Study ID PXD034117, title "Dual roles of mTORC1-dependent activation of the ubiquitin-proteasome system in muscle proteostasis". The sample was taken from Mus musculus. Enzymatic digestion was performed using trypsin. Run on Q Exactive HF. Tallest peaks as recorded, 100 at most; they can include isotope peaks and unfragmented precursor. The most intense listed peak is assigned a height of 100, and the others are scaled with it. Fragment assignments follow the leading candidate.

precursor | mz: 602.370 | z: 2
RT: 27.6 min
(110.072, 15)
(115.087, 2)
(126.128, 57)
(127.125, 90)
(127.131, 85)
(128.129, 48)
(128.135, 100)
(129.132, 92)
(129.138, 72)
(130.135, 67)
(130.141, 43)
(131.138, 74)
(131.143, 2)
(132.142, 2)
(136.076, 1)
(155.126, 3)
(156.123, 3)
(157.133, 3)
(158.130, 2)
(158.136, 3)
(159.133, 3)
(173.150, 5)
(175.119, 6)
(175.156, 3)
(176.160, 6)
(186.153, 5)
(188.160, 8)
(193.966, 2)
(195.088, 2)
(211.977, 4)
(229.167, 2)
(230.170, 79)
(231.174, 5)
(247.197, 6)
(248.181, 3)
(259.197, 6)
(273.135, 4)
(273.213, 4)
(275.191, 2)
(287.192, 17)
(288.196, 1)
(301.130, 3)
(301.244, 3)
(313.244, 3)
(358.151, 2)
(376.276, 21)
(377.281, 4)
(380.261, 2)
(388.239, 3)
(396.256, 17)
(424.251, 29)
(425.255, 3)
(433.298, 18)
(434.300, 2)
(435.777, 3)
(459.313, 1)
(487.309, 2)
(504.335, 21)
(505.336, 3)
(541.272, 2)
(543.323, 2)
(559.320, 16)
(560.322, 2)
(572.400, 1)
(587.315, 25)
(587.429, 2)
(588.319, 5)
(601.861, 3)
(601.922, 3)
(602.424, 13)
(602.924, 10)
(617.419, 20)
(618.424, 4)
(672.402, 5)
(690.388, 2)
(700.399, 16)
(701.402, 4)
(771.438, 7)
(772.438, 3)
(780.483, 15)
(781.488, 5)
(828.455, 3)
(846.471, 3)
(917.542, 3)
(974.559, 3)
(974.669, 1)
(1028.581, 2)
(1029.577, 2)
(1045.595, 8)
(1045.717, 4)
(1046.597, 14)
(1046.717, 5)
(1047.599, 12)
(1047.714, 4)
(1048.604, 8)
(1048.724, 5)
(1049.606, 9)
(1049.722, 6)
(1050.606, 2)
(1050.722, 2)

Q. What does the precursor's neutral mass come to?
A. The neutral mass is 1202.725 Da, from (m/z − 1.00728) × 2.

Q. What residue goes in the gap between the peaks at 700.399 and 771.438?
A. Difference 71.039, in line with alanine (A) (residue mass 71.037).

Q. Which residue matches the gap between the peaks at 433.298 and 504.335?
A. Observed 71.037, residue mass 71.037, matched to alanine (A).

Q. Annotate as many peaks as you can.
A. 376.276 y1 | 433.298 y2 | 504.335 y3 | 617.419 y4 | 780.483 y5 | 917.542 y6 | 287.192 b1 | 424.251 b2 | 587.315 b3 | 700.399 b4 | 771.438 b5 | 828.455 b6 | 487.309 y3-NH3 | 259.197 a1 | 396.256 a2 | 559.320 a3 | 672.402 a4 | 273.135 int. HY-CO | 301.130 int. HY | 110.072 H immonium | 136.076 Y immonium | 230.170 whole tag | 126.128 reporter ion | 127.125 reporter ion | 127.131 reporter ion | 128.129 reporter ion | 128.135 reporter ion | 129.132 reporter ion | 129.138 reporter ion | 130.135 reporter ion | 130.141 reporter ion | 131.138 reporter ion | 131.143 reporter ion | 132.142 reporter ion iso1 | 231.174 whole tag iso1 | 288.196 b1 iso1 | 377.281 y1 iso1 | 425.255 b2 iso1 | 434.300 y2 iso1 | 505.336 y3 iso1 | 560.322 a3 iso1 | 588.319 b3 iso1 | 618.424 y4 iso1 | 701.402 b4 iso1 | 772.438 b5 iso1 | 781.488 y5 iso1

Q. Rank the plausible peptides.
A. (tmt)-GHYLAGK(tmt)
Probability: 0.99

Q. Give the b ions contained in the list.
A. b1, b2, b3, b4, b5 and b6.

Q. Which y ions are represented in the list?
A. y1, y2, y3, y4, y5 and y6.